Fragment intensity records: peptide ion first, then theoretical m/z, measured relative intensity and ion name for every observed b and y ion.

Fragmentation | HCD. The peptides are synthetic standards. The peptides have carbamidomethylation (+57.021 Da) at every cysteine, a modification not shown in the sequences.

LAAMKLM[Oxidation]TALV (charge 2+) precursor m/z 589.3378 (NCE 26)
* mz 118.086 intens 25 y_1+
* mz 185.128 intens 64 b_2+
* mz 231.170 intens 54 y_2+
* mz 256.166 intens 19 b_3+
* mz 387.206 intens 9 b_4+
* mz 388.214 intens 3 b_7++
* mz 403.255 intens 4 y_4+
* mz 438.738 intens 38 b_8++
* mz 474.256 intens 54 b_9++
* mz 497.277 intens 3 y_9++
* mz 515.301 intens 5 b_5+
* mz 530.798 intens 14 b_10++
* mz 628.385 intens 7 b_6+
* mz 775.420 intens 11 b_7+
* mz 791.470 intens 12 y_7+
* mz 876.468 intens 33 b_8+
* mz 922.510 intens 12 y_8+
* mz 947.505 intens 100 b_9+
* mz 993.547 intens 49 y_9+
* mz 1060.589 intens 37 b_10+
* mz 1064.584 intens 12 y_10+

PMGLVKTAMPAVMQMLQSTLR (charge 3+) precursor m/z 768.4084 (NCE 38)
* mz 175.119 intens 88 y_1+
* mz 229.101 intens 8 b_2+
* mz 286.122 intens 28 b_3+
* mz 288.203 intens 14 y_2+
* mz 389.251 intens 7 y_3+
* mz 399.206 intens 43 b_4+
* mz 476.283 intens 48 y_4+
* mz 498.274 intens 29 b_5+
* mz 549.296 intens 18 b_11++
* mz 598.830 intens 5 b_12++
* mz 604.341 intens 64 y_5+
* mz 626.369 intens 7 b_6+
* mz 717.425 intens 83 y_6+
* mz 727.417 intens 5 b_7+
* mz 798.454 intens 18 b_8+
* mz 848.466 intens 100 y_7+
* mz 929.495 intens 38 b_9+
* mz 976.524 intens 80 y_8+
* mz 1097.585 intens 22 b_11+
* mz 1107.565 intens 75 y_9+
* mz 1196.653 intens 20 b_12+
* mz 1206.633 intens 16 y_10+
* mz 1374.723 intens 7 y_12+

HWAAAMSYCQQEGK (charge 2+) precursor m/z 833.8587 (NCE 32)
* mz 147.113 intens 32 y_1+
* mz 204.134 intens 18 y_2+
* mz 324.146 intens 100 b_2+
* mz 333.177 intens 11 y_3+
* mz 395.183 intens 17 b_3+
* mz 461.235 intens 10 y_4+
* mz 466.220 intens 14 b_4+
* mz 537.257 intens 14 b_5+
* mz 589.294 intens 11 y_5+
* mz 667.774 intens 4 b_11++
* mz 668.297 intens 12 b_6+
* mz 732.295 intens 5 b_12++
* mz 749.325 intens 19 y_6+
* mz 755.329 intens 9 b_7+
* mz 912.388 intens 11 y_7+
* mz 918.393 intens 6 b_8+
* mz 999.420 intens 20 y_8+
* mz 1078.423 intens 3 b_9+
* mz 1130.460 intens 18 y_9+
* mz 1201.498 intens 18 y_10+
* mz 1206.482 intens 7 b_10+
* mz 1272.535 intens 21 y_11+
* mz 1334.541 intens 4 b_11+
* mz 1343.572 intens 45 y_12+
* mz 1463.583 intens 3 b_12+
* mz 1529.651 intens 13 y_13+